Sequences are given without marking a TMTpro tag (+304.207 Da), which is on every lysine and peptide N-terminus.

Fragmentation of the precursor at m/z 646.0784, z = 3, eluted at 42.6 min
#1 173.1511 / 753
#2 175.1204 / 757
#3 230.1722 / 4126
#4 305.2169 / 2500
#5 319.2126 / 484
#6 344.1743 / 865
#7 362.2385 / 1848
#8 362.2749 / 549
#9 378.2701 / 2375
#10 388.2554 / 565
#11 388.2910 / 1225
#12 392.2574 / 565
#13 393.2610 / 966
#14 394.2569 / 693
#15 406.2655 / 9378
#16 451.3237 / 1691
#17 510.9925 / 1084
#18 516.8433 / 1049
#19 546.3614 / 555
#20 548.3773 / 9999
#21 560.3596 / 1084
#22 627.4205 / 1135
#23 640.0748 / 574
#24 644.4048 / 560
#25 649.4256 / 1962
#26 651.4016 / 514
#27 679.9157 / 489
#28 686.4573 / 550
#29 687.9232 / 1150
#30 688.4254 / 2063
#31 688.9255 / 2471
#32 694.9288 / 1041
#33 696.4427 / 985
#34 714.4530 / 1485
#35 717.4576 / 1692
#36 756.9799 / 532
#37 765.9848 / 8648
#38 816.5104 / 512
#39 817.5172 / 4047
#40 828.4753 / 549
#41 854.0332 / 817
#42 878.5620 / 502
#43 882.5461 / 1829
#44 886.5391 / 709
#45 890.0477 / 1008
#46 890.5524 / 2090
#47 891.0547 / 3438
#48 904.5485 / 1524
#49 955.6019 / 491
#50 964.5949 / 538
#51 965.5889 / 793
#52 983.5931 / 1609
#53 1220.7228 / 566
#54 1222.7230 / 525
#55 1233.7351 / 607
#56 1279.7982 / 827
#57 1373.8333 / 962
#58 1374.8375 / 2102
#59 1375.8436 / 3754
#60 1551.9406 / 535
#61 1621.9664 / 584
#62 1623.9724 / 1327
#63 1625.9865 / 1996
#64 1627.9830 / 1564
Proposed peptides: {"TPPKSPATPK": "very high, 99%"}
Formula: C70[13C]21H153N15[15N]6O23
Theoretical neutral mass: 1935.1975 Da
Matched intensity: 52%
Protein: Microtubule-associated protein 2 (Map2, P20357)
Position in protein: 1650-1659
Taxon: Mus musculus
Labelled peaks:
#1 173.1511 / 753 unknown
#2 175.1204 / 757 unknown
#3 230.1722 / 4126 unknown
#4 305.2169 / 2500 whole tag
#5 319.2126 / 484 unknown
#6 344.1743 / 865 unknown
#7 362.2385 / 1848 unknown
#8 362.2749 / 549 unknown
#9 378.2701 / 2375 a1
#10 388.2554 / 565 unknown
#11 388.2910 / 1225 unknown
#12 392.2574 / 565 unknown
#13 393.2610 / 966 unknown
#14 394.2569 / 693 unknown
#15 406.2655 / 9378 b1
#16 451.3237 / 1691 y1
#17 510.9925 / 1084 y9+++
#18 516.8433 / 1049 b4++
#19 546.3614 / 555 unknown
#20 548.3773 / 9999 y2
#21 560.3596 / 1084 b5++
#22 627.4205 / 1135 internal PPK
#23 640.0748 / 574 p-H2O+++
#24 644.4048 / 560 b7++
#25 649.4256 / 1962 y3
#26 651.4016 / 514 unknown
#27 679.9157 / 489 unknown
#28 686.4573 / 550 unknown
#29 687.9232 / 1150 unknown
#30 688.4254 / 2063 unknown
#31 688.9255 / 2471 unknown
#32 694.9288 / 1041 b8++
#33 696.4427 / 985 unknown
#34 714.4530 / 1485 internal PPKS
#35 717.4576 / 1692 y8++
#36 756.9799 / 532 y9-H2O++
#37 765.9848 / 8648 y9++
#38 816.5104 / 512 unknown
#39 817.5172 / 4047 y5
#40 828.4753 / 549 unknown
#41 854.0332 / 817 unknown
#42 878.5620 / 502 unknown
#43 882.5461 / 1829 internal PPKSPA
#44 886.5391 / 709 y6-H2O
#45 890.0477 / 1008 unknown
#46 890.5524 / 2090 unknown
#47 891.0547 / 3438 unknown
#48 904.5485 / 1524 y6
#49 955.6019 / 491 unknown
#50 964.5949 / 538 unknown
#51 965.5889 / 793 unknown
#52 983.5931 / 1609 unknown
#53 1220.7228 / 566 unknown
#54 1222.7230 / 525 unknown
#55 1233.7351 / 607 unknown
#56 1279.7982 / 827 unknown
#57 1373.8333 / 962 unknown
#58 1374.8375 / 2102 unknown
#59 1375.8436 / 3754 unknown
#60 1551.9406 / 535 unknown
#61 1621.9664 / 584 unknown
#62 1623.9724 / 1327 unknown
#63 1625.9865 / 1996 unknown
#64 1627.9830 / 1564 unknown

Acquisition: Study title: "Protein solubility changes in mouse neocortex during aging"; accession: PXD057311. The material is from Mus musculus. Proteolysis: trypsin. Run on Orbitrap Exploris 480, fragmented with HCD.